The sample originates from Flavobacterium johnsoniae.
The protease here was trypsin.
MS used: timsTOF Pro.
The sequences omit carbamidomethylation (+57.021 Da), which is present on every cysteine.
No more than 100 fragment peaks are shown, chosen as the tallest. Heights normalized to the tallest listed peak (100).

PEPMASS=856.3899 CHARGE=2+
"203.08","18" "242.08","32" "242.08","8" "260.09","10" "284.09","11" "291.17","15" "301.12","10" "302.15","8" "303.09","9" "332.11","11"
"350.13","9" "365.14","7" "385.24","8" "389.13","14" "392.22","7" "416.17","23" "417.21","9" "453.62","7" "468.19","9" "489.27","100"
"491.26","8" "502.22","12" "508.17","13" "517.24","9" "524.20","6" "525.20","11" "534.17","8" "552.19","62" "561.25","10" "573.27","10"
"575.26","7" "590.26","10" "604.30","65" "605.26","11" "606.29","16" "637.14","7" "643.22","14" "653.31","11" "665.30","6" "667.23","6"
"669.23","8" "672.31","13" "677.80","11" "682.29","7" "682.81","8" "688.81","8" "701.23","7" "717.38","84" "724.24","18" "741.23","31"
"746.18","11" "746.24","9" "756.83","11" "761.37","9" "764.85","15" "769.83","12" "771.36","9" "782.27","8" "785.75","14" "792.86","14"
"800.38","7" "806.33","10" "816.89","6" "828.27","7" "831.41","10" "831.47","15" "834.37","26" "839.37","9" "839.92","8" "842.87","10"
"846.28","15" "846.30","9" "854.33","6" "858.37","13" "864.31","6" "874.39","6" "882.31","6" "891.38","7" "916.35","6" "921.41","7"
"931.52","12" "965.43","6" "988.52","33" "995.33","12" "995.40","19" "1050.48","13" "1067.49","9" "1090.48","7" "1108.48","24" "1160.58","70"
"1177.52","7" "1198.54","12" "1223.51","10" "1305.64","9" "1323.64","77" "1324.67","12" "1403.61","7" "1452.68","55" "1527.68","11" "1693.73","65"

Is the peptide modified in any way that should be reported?
Yes, this peptide carries deamidation on N6.

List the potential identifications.
DGSEYN[Deamidated]GGTILDPTSGK
Confidence: high

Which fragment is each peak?
489.27 -> y5, 717.38 -> y7, 1323.64 -> y13, 1160.58 -> y12, 604.30 -> y6, 552.19 -> b5, 1452.68 -> y14, 988.52 -> y10, 242.08 -> b3-H2O, 1108.48 -> b11, 995.40 -> b10, 724.24 -> b7, 291.17 -> y3, 389.13 -> b4, 931.52 -> y9, 653.31 -> y13-H2O(2+), 260.09 -> b3, 1223.51 -> b12, 1305.64 -> y13-H2O, 761.37 -> y15-H2O(2+), 385.24 -> int GTIL, 392.22 -> y4, 1090.48 -> b11-H2O, 1403.61 -> b14-H2O, 667.23 -> b6, 864.31 -> b9-H2O, 882.31 -> b9, 524.20 -> a5

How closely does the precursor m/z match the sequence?
The m/z should be 856.3865 in theory, so the error is +4.0 ppm.

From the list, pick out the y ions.
y3, y4, y5, y6, y7, y9, y10, y12, y13 and y14.

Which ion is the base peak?
That's y5 at m/z 489.27, in other words the last 5 residues (PTSGK), charge 1+.